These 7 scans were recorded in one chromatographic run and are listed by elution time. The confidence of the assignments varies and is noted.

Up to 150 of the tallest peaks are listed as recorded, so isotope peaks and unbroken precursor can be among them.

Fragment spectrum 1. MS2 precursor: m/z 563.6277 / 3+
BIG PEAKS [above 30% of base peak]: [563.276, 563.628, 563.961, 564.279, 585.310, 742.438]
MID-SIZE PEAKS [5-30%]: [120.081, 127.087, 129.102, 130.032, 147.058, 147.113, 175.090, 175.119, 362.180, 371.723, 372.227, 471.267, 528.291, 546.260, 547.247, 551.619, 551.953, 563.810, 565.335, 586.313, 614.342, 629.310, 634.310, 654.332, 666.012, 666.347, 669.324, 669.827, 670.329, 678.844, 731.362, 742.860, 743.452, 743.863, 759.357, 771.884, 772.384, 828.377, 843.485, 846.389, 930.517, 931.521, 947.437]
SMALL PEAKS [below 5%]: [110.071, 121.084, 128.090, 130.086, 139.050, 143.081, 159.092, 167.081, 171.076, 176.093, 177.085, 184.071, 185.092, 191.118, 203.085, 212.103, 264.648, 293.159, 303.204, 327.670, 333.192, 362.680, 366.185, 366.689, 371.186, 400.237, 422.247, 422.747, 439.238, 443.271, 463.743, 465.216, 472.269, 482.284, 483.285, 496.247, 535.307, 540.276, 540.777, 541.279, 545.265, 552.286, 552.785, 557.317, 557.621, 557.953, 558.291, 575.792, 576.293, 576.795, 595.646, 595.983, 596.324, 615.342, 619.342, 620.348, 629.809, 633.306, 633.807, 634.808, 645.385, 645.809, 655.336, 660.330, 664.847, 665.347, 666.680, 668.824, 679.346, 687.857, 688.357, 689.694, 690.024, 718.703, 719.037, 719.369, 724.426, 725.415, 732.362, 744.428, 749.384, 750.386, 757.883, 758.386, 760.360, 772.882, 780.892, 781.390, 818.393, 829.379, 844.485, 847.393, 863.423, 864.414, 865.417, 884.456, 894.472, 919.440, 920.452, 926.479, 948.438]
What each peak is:
- y1+, 147.113
- y2+, 333.192
- y5+, 645.385
- y6+, 742.438
- y6++, 371.723
- y7+, 843.485
- y7++, 422.247
- y8+, 930.517
- y13++, 687.857
- b5+, 471.267
- b6+, 528.291
- b6++, 264.648
- b7+, 585.310
- b7++, 293.159
- b8+, 759.357
- b9+, 846.389
- b10+, 947.437
- b13++, 629.310
- b14++, 678.844
- b15++, 771.884
- y1-H2O+, 129.102
- y1-NH3+, 130.086
- y6-NH3+, 725.415
- y15-H2O++, 757.883
- b9-H2O+, 828.377
- b10-H2O++, 465.216
- a5+, 443.271
- a7+, 557.317
- a8+, 731.362
- a9+, 818.393
- a10+, 919.440
- precursor-H2O+++, 557.621
- precursor+++, 563.628
- imm W, 159.092
- y6++ 13C, 372.227
- y7++ 13C, 422.747
- b5+ 13C, 472.269
- precursor-H2O+++ 13C, 557.953
- precursor-H2O+++ 13C2, 558.291
- precursor+++ 13C, 563.961
- b7+ 13C, 586.313
- b13++ 13C, 629.809
- b14++ 13C, 679.346
- y13++ 13C, 688.357
- a8+ 13C, 732.362
- y15-H2O++ 13C, 758.386
- b8+ 13C, 760.360
- b15++ 13C, 772.384
- b15++ 13C2, 772.882
- b9-H2O+ 13C, 829.379
- y7+ 13C, 844.485
- b9+ 13C, 847.393
- a10+ 13C, 920.452
- y8+ 13C, 931.521
- b10+ 13C, 948.438
Putative peptide: RTGGVGGC(+71.04)STPGRVWK [very likely, 90%]
Molecular formula: C71H117N25O21S | Backbone bonds with an ion: 11 of 15 | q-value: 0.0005

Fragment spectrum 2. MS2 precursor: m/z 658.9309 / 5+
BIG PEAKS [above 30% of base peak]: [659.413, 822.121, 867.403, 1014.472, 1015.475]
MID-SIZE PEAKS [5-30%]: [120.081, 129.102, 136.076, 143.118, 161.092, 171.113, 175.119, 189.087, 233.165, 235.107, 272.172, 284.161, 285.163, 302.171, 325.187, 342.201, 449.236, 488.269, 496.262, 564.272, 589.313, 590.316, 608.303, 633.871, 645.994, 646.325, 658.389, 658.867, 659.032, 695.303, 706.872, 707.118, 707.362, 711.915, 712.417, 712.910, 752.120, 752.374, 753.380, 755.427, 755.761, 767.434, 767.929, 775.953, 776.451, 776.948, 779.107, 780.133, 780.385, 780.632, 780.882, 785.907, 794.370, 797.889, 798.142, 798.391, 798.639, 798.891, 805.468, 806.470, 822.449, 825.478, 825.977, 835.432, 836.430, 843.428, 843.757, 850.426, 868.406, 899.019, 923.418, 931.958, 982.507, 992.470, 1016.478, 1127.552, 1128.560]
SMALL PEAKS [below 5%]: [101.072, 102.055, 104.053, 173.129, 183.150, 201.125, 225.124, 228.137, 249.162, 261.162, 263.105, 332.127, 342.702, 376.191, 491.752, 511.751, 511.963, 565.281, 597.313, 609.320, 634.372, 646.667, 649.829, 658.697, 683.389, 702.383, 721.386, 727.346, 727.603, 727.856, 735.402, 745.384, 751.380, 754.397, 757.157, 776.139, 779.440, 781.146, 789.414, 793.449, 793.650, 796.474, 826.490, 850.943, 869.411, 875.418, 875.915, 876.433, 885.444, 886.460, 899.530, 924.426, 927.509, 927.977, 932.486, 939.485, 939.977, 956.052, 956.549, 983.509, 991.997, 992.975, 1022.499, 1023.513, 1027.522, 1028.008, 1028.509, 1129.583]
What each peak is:
- y1+, 175.119
- y3+, 449.236
- y3++, 225.124
- y4+, 564.272
- y5+, 695.303
- y6+, 794.370
- y7+, 923.418
- y8+, 1022.499
- y8++, 511.751
- y15++, 875.418
- b2+, 171.113
- b15-H2O++, 789.414
- a2+, 143.118
- imm Q, 101.072
- imm E, 102.055
- imm M, 104.053
- imm F, 120.081
- y4+ 13C, 565.281
- y15++ 13C, 875.915
- y7+ 13C, 924.426
Putative peptide: VALVDHNEFSQAVKGVEEAEIVEVMDHHR picked at isotope +3 [very likely, 85%]
Molecular formula: C142H223N41O47S | Backbone bonds with an ion: 9 of 28

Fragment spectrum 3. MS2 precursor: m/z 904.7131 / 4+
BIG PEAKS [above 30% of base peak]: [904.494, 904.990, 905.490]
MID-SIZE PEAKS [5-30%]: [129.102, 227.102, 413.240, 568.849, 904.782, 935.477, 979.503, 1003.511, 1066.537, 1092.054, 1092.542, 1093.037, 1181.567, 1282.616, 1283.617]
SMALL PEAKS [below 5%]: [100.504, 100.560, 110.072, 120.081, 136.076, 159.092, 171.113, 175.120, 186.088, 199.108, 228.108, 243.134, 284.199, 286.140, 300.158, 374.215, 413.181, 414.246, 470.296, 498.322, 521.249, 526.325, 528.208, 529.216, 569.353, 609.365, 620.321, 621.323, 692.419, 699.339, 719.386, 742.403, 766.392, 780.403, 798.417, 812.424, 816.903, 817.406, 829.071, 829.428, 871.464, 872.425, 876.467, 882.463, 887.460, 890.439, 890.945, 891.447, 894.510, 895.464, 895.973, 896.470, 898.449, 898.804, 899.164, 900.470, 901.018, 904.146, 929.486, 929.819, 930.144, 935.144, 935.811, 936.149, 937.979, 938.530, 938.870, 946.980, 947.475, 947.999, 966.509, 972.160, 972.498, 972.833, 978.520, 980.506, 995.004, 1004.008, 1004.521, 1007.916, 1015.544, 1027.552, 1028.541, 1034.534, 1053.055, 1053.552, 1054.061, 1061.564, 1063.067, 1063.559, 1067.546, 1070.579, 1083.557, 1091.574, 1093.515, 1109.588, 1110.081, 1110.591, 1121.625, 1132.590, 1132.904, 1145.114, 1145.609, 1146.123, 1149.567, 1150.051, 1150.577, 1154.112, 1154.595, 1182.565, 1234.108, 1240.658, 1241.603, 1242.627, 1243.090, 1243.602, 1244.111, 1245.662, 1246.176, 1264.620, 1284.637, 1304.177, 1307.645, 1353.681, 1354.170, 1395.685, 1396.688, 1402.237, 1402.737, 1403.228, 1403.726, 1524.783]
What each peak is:
- y1+, 175.120
- y3+, 374.215
- y6+, 780.403
- y12++, 766.392
- y13++, 816.903
- y14++, 890.439
- y15++, 946.980
- y16++, 1003.511
- y17++, 1053.055
- y18++, 1109.588
- y19++, 1145.114
- y21++, 1245.662
- y23++, 1353.681
- y24++, 1402.237
- y24+++, 935.144
- b8+, 812.424
- y15-H2O++, 937.979
- y16-NH3++, 995.004
- imm H, 110.072
- imm F, 120.081
- imm Y, 136.076
- imm W, 159.092
- y13++ 13C, 817.406
- y14++ 13C, 890.945
- y14++ 13C2, 891.447
- y24+++ 13C, 935.477
- y24+++ 13C2, 935.811
- y24+++ 13C3, 936.149
- y15++ 13C, 947.475
- y16++ 13C, 1004.008
- y17++ 13C, 1053.552
- y17++ 13C2, 1054.061
- y18++ 13C, 1110.081
- y18++ 13C2, 1110.591
- y19++ 13C, 1145.609
- y24++ 13C, 1402.737
- y24++ 13C2, 1403.228
- y24++ 13C3, 1403.726
Putative peptide: VDLGLGQEPTDSNALVLLFTHENGKWKYDQAR picked at isotope +1 [very likely, 90%]
Molecular formula: C161H248N44O51 | Backbone bonds with an ion: 14 of 31 | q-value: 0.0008

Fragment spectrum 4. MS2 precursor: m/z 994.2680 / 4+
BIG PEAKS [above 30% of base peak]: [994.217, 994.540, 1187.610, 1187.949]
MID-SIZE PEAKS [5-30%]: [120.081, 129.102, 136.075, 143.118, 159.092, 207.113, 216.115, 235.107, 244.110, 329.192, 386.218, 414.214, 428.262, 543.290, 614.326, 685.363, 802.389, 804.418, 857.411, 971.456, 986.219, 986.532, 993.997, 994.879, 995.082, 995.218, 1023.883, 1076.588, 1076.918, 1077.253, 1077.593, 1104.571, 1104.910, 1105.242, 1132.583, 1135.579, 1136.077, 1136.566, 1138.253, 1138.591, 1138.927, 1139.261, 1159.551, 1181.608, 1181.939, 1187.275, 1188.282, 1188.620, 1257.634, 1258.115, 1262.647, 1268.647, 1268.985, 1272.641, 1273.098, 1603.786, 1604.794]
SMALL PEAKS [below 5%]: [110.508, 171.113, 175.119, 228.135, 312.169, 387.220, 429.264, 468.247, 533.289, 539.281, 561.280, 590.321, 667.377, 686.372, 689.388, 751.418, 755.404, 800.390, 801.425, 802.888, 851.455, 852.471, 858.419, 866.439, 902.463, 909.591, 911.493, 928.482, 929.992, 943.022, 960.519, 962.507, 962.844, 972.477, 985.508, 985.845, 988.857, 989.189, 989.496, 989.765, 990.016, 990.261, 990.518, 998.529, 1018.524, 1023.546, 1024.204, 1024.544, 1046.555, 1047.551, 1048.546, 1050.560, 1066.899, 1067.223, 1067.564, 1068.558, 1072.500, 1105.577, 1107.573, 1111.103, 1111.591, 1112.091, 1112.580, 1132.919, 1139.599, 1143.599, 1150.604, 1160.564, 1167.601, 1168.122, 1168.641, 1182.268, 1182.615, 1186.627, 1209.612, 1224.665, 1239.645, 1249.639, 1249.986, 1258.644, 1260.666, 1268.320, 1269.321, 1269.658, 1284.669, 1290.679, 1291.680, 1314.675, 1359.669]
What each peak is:
- y1+, 175.119
- y3+, 329.192
- y4+, 428.262
- y5+, 543.290
- y6+, 614.326
- y7+, 685.363
- y8+, 800.390
- y9+, 857.411
- y10+, 971.456
- y11+, 1072.500
- y12+, 1159.551
- y14+, 1359.669
- y16+, 1603.786
- y16++, 802.389
- y17++, 866.439
- y22++, 1135.579
- y24++, 1257.634
- y26+++, 928.482
- y29+++, 1023.546
- y31+++, 1104.571
- y32+++, 1138.253
- y33+++, 1187.275
- y35+++, 1268.320
- b2+, 171.113
- b3+, 228.135
- b4+, 414.214
- b5+, 561.280
- y3-NH3+, 312.169
- a2+, 143.118
- a4+, 386.218
- a5+, 533.289
- precursor-H2O++++, 989.496
- precursor-NH3++++, 989.765
- FS-CO internal, 207.113
- GW-CO internal, 216.115
- FS internal, 235.107
- GW internal, 244.110
- PLQE internal, 468.247
- PLQEA internal, 539.281
- PLQEAK internal, 667.377
- imm F, 120.081
- imm W, 159.092
- a4+ 13C, 387.220
- y4+ 13C, 429.264
- y7+ 13C, 686.372
- y16++ 13C, 802.888
- y9+ 13C, 858.419
- precursor-NH3++++ 13C, 990.016
- precursor-NH3++++ 13C2, 990.261
- precursor-NH3++++ 13C3, 990.518
- y29+++ 13C, 1023.883
- y31+++ 13C, 1104.910
- y31+++ 13C2, 1105.242
- y31+++ 13C3, 1105.577
- y22++ 13C, 1136.077
- y32+++ 13C, 1138.591
- y32+++ 13C2, 1138.927
- y32+++ 13C3, 1139.261
- y12+ 13C, 1160.564
- y33+++ 13C, 1187.610
- y33+++ 13C2, 1187.949
- y33+++ 13C3, 1188.282
- y35+++ 13C, 1268.647
- y35+++ 13C2, 1268.985
- y35+++ 13C3, 1269.321
- y16+ 13C, 1604.794
Putative peptide: GLGWFTNELATRLPFPLQEAKPFSLSTNGDAADVPGR picked at isotope +1 [very likely, 95%]
Molecular formula: C180H274N48O54 | Backbone bonds with an ion: 23 of 36 | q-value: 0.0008

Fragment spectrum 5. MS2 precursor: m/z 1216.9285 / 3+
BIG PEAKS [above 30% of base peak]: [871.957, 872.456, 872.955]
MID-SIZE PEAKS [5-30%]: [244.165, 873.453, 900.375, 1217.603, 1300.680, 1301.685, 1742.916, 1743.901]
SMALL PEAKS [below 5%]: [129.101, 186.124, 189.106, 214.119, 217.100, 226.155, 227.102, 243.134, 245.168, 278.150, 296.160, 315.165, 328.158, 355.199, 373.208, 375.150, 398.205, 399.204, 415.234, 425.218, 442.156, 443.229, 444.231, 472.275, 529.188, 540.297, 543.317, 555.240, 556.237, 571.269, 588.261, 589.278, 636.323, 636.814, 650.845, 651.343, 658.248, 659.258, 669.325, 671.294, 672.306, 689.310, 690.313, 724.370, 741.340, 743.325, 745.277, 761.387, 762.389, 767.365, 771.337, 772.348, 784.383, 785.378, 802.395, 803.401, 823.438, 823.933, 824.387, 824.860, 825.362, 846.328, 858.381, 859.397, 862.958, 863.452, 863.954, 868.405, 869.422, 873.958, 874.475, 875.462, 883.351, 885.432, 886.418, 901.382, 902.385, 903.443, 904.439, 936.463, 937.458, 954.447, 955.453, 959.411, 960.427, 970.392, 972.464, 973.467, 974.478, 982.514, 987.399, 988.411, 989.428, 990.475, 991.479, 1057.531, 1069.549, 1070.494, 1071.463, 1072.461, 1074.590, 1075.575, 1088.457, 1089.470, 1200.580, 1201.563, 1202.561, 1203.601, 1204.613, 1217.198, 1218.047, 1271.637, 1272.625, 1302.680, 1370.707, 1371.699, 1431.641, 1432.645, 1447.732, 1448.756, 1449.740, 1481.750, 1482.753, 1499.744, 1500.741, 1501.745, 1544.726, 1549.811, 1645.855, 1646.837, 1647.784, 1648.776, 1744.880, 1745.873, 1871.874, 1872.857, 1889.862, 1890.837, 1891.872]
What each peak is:
- y2+, 244.165
- y3+, 373.208
- y4+, 472.275
- y5+, 543.317
- y7+, 761.387
- y8+, 874.475
- y10+, 1074.590
- y12+, 1300.680
- y12++, 650.845
- y13+, 1447.732
- y13++, 724.370
- y15+, 1645.855
- y15++, 823.438
- y16+, 1742.916
- y16++, 871.957
- b2+, 214.119
- b3+, 315.165
- b6+, 588.261
- b7+, 689.310
- b8+, 802.395
- b9+, 903.443
- b10+, 990.475
- y1-H2O+, 129.101
- y2-H2O+, 226.155
- y3-H2O+, 355.199
- y16-H2O++, 862.958
- b4-H2O+, 398.205
- b7-H2O+, 671.294
- b8-H2O+, 784.383
- b9-H2O+, 885.432
- b9-NH3+, 886.418
- b10-H2O+, 972.464
- a2+, 186.124
- IC-CO internal, 189.106
- IC internal, 217.100
- EP internal, 227.102
- LE internal, 243.134
- PPT-H2O internal, 278.150
- PPT internal, 296.160
- TTGD internal, 375.150
- PPTF internal, 443.229
- PPTFPE internal, 669.325
- y2+ 13C, 245.168
- PPTF internal 13C, 444.231
- y12++ 13C, 651.343
- b7+ 13C, 690.313
- y7+ 13C, 762.389
- b8+ 13C, 803.401
- y15++ 13C, 823.933
- y16++ 13C, 872.456
- y16++ 13C2, 872.955
- y16++ 13C3, 873.453
- b9+ 13C, 904.439
- b10-H2O+ 13C, 973.467
- b10-H2O+ 13C2, 974.478
- b10+ 13C, 991.479
- y12+ 13C, 1301.685
- y12+ 13C2, 1302.680
Putative peptide: NVTTGDTITSP(+15.99)DNDICLEPPTFPETVISMAVEPK picked at isotope +1 [very likely, 90%]
Molecular formula: C157H251N37O58S2 | Backbone bonds with an ion: 18 of 33

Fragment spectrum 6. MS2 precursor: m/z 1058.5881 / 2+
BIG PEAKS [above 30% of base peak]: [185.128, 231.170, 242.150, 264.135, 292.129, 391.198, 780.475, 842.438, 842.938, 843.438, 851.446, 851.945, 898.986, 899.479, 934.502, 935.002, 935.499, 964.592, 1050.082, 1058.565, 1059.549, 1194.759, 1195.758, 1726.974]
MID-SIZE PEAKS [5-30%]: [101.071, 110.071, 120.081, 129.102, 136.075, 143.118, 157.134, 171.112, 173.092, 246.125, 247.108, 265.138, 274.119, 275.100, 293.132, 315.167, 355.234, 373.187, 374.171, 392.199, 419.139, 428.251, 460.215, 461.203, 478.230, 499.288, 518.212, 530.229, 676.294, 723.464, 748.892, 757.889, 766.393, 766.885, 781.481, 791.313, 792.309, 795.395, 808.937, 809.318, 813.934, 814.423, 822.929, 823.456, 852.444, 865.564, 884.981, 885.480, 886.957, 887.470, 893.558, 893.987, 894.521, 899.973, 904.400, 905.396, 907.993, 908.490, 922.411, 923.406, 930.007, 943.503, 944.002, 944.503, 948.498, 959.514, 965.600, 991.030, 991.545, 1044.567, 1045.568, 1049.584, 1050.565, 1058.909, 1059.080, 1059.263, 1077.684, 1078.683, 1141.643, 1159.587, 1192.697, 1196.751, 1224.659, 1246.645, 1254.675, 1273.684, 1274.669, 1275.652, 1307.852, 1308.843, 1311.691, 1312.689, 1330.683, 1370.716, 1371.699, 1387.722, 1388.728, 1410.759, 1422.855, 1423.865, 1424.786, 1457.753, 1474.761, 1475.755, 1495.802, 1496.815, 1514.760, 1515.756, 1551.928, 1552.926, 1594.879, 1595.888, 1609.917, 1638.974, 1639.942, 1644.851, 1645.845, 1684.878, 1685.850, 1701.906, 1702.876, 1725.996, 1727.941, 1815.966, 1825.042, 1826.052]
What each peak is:
- y2+, 231.170
- y12+, 1194.759
- y13+, 1307.852
- y14+, 1422.855
- y15+, 1551.928
- y16+, 1638.974
- y17+, 1725.996
- y18+, 1825.042
- b2+, 292.129
- b3+, 391.198
- b4+, 478.230
- b7+, 809.318
- b8+, 922.411
- b12+, 1387.722
- b13+, 1474.761
- b14++, 766.393
- b15+, 1644.851
- b15++, 822.929
- b16+, 1701.906
- b16++, 851.446
- b17++, 907.993
- b18++, 943.503
- b2-H2O+, 274.119
- b2-NH3+, 275.100
- b3-H2O+, 373.187
- b3-NH3+, 374.171
- b4-H2O+, 460.215
- b4-NH3+, 461.203
- b6-H2O+, 676.294
- b7-H2O+, 791.313
- b7-NH3+, 792.309
- b8-H2O+, 904.400
- b8-NH3+, 905.396
- b12-NH3+, 1370.716
- b13-NH3+, 1457.753
- b14-NH3+, 1514.760
- b14-NH3++, 757.889
- b15-H2O++, 813.934
- b15-NH3++, 814.423
- b16-NH3+, 1684.878
- b16-H2O++, 842.438
- b17-H2O++, 898.986
- b17-NH3++, 899.479
- b18-H2O++, 934.502
- b18-NH3++, 935.002
- b19-H2O++, 991.030
- b19-NH3++, 991.545
- a1+, 101.071
- a2+, 264.135
- precursor-H2O++, 1049.584
- precursor-NH3++, 1050.082
- GL-CO internal, 143.118
- IA-CO internal, 157.134
- GL internal, 171.112
- IA internal, 185.128
- GIA internal, 242.150
- SGLG internal, 315.167
- LGIA internal, 355.234
- SSED internal, 419.139
- imm Y, 136.075
- a2+ 13C, 265.138
- b2+ 13C, 293.132
- b3+ 13C, 392.199
- b16-H2O++ 13C, 842.938
- b16-H2O++ 13C2, 843.438
- b16++ 13C, 851.945
- b16++ 13C2, 852.444
- b17-NH3++ 13C, 899.973
- b17++ 13C, 908.490
- b8+ 13C, 923.406
- b18-NH3++ 13C, 935.499
- b18++ 13C, 944.002
- b18++ 13C2, 944.503
- y12+ 13C, 1195.758
- b12+ 13C, 1388.728
- y14+ 13C, 1423.865
- b13+ 13C, 1475.755
- b14-NH3+ 13C, 1515.756
- y15+ 13C, 1552.926
- b15+ 13C, 1645.845
- y18+ 13C, 1826.052
Putative peptide: QYVSSEDIPRVLSGLGIAIV [near certain, 99%]
Molecular formula: C95H158N24O30 | Backbone bonds with an ion: 14 of 19 | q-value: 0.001 | Termini: one end was not made by the enzyme

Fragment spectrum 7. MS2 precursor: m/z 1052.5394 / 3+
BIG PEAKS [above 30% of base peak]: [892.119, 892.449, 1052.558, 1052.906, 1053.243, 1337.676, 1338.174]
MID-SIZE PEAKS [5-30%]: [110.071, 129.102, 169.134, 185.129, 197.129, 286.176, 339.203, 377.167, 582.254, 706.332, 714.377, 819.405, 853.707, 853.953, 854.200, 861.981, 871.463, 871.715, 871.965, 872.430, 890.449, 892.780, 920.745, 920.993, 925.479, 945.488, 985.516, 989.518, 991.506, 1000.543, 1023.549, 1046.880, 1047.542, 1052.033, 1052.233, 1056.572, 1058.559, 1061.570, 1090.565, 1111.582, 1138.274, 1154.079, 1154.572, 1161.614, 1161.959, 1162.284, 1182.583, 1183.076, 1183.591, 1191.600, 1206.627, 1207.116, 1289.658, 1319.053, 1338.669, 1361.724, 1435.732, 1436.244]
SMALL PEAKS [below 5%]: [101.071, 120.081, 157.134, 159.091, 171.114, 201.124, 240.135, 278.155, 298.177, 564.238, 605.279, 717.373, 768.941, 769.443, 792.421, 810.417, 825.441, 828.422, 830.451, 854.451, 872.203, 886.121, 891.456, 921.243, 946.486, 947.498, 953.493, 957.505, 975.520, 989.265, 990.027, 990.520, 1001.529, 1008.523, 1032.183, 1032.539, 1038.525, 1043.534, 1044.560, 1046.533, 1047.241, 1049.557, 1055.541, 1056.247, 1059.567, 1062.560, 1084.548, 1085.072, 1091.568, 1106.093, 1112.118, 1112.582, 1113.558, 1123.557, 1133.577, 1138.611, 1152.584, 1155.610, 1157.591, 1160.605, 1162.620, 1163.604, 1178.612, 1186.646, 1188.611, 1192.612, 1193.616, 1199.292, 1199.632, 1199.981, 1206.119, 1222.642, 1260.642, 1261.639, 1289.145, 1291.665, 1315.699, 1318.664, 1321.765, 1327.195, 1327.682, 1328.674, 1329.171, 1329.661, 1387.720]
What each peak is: no assignments
Putative peptide: no peptide assigned

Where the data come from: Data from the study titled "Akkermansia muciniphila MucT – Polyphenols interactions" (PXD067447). Sampled organism(s): Akkermansia muciniphila ATCC BAA-835. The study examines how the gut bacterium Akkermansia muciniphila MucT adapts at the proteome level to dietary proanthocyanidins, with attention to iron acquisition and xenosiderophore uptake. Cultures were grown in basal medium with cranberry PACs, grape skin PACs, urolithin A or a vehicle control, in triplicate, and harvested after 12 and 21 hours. The sample: strain: MucT (ATCC BAA-835); material: cells; medium: basal medium; treatment: vehicle control; time: 12 h. The peptides result from digestion with trypsin. Fragment spectra were generated by HCD and measured on Orbitrap Exploris 480.